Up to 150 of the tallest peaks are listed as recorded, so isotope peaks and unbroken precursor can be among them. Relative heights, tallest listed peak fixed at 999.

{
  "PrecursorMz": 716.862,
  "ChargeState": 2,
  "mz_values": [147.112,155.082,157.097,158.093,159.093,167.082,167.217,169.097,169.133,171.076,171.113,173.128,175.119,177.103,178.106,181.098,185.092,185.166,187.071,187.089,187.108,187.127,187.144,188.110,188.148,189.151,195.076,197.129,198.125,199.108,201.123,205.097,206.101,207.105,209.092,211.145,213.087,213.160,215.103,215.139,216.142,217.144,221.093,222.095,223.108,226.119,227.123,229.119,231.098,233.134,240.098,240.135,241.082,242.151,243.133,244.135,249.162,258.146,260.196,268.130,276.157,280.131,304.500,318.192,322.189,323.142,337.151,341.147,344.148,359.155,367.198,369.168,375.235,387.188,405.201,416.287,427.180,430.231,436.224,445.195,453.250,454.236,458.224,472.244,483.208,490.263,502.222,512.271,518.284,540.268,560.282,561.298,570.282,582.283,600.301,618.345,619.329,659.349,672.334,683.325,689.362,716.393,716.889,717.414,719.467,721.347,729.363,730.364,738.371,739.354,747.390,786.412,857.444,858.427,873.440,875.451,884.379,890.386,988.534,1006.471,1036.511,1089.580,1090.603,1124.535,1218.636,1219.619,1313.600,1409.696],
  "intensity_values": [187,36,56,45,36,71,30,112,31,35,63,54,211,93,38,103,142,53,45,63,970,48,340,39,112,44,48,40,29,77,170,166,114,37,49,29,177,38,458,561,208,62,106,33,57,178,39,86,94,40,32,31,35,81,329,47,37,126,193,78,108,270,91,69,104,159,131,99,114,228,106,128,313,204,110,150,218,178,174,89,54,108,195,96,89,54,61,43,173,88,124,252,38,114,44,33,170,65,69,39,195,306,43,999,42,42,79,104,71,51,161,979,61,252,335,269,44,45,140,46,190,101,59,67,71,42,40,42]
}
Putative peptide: DVETLQQTIEEK, almost certain
Modified residues: none | Chemical formula: C60H101N15O25 | Calculated mass: 1431.7093 Da | Share of listed intensity explained: 26% | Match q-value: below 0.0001 | Neutral mass: 1431.709 Da | Residues whose order the peaks leave open: none
Fragment assignments: y1 at 147.112; a2 at 187.108; a2 13C at 188.110; b2 at 215.103; y2-H2O at 258.146; y2 at 276.157; b3 at 344.148; y3-H2O at 387.188; y3 at 405.201; b4-H2O at 427.180; b4 at 445.195; int. ETLQ at 472.244; y4 at 518.284; b5-H2O at 540.268; y5 at 619.329; y11(2+) at 659.349; y6-NH3 at 730.364; y6 at 747.390; y7-H2O at 857.444; y7-NH3 at 858.427; y7 at 875.451; y8 at 988.534; y9 at 1089.580; y10 at 1218.636

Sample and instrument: Organism of origin: Homo sapiens. Sample details: material: cells; extract: streptavidin pull-down of biotinylated proteins. Digested with trypsin. Measurements were performed with Q Exactive HF as the instrument. Note that fragments of known charge are reported as if singly charged.